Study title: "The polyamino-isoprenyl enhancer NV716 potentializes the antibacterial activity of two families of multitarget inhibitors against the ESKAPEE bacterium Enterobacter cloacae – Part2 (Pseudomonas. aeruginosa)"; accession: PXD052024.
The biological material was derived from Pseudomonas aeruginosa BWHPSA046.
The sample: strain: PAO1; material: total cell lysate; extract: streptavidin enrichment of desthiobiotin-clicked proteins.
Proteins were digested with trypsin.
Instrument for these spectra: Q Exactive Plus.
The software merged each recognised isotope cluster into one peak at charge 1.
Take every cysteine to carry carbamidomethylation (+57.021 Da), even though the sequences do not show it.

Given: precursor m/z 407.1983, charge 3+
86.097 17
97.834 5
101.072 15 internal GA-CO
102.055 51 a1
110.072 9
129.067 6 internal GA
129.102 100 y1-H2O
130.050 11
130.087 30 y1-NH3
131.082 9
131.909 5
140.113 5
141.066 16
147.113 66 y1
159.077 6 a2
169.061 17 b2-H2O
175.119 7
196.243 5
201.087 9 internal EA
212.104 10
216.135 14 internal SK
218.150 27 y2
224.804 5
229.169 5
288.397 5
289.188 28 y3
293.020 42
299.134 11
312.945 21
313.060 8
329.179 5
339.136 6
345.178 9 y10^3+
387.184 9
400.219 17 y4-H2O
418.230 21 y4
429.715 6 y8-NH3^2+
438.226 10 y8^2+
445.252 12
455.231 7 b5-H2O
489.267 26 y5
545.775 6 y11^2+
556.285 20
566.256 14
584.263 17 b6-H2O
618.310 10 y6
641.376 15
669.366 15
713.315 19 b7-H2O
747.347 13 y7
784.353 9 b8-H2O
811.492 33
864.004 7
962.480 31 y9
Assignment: EGASKEEAEAAK
Assignment confidence: 99%
Modified residues: none
Monoisotopic mass: 1218.5728 Da
Cleavages seen: 11 of 11
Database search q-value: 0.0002
Source protein: Large ribosomal subunit protein bL12 (rplL, Q9HWC8)
Residues: 98-109
Protein's organism: Pseudomonas aeruginosa
Neutral mass: 1218.573 Da
Order not shown by the fragments: none